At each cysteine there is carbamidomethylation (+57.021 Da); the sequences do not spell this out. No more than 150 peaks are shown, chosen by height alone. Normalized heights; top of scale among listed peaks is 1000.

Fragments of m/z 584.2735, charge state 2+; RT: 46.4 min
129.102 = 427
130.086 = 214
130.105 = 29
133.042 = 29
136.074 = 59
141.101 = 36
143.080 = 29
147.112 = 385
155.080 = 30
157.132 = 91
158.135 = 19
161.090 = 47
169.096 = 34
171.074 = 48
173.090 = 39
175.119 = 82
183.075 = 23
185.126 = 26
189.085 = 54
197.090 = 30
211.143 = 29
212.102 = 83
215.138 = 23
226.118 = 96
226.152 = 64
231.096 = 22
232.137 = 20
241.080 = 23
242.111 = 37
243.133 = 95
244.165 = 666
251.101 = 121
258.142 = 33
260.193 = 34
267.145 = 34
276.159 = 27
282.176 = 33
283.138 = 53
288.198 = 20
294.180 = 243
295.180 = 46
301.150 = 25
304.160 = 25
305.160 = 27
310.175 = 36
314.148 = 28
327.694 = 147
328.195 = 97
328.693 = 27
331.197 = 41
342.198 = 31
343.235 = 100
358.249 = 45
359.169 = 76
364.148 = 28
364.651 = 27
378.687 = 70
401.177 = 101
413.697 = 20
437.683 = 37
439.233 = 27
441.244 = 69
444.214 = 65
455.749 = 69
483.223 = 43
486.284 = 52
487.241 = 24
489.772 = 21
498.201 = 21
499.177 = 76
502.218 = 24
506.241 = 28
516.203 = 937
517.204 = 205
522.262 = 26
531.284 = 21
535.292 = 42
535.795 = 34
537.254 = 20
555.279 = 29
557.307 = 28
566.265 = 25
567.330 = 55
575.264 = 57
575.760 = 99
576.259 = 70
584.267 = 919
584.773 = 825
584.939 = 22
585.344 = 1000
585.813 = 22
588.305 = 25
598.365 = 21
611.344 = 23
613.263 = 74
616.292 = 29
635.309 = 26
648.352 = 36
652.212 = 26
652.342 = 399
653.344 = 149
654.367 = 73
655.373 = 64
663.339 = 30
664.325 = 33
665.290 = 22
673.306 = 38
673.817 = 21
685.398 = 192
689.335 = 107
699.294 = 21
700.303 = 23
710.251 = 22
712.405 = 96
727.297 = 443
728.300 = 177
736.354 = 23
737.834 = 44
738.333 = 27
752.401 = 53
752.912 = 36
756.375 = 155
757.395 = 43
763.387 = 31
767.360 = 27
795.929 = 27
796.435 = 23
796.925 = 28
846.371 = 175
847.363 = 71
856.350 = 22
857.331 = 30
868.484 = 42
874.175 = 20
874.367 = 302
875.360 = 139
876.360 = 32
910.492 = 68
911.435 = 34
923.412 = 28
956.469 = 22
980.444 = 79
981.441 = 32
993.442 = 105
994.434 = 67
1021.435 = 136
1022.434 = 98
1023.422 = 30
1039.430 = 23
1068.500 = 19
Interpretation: REDDPNFFK
Est. probability: 99%
Modified residues: none; Formula: C52H74N14O17; Bonds covered: 6 of 8; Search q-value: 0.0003; Measured neutral mass: 1166.532 Da; Specificity: one end was not made by the enzyme; Residues the ladder does not order: R1-D3
Identified fragments: 129.102 y1-H2O, 130.086 y1-NH3, 130.105 y1-H2O isotope, 147.112 y1, 212.102 PN internal, 294.180 y2, 359.169 PNF internal, 364.148 b6(2+), 401.177 b3, 437.683 b7(2+), 441.244 y3, 499.177 b4-NH3, 502.218 b8-H2O(2+), 506.241 PNFF internal, 516.203 b4, 517.204 b4 isotope, 575.264 precursor-H2O(2+), 575.760 precursor-NH3(2+), 576.259 precursor-NH3(2+) isotope, 613.263 b5, 635.309 y5-NH3, 652.342 y5, 653.344 y5 isotope, 727.297 b6, 728.300 b6 isotope, 767.360 y6, 846.371 a7, 856.350 b7-H2O, 857.331 b7-NH3, 874.367 b7, 993.442 a8, 1021.435 b8, 1022.434 b8 isotope

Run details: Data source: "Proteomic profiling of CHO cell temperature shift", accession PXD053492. Sample source (organism): Cricetulus griseus. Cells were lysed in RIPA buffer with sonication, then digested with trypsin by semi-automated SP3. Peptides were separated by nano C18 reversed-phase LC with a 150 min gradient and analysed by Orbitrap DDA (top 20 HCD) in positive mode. Recorded for this sample: strain: CHO-K1 (monoclonal antibody producing); material: cells; medium: SFM-II; treatment: temperature shift to 31 °C. enzyme=trypsin. Instrument: Orbitrap Eclipse; fragmentation: HCD.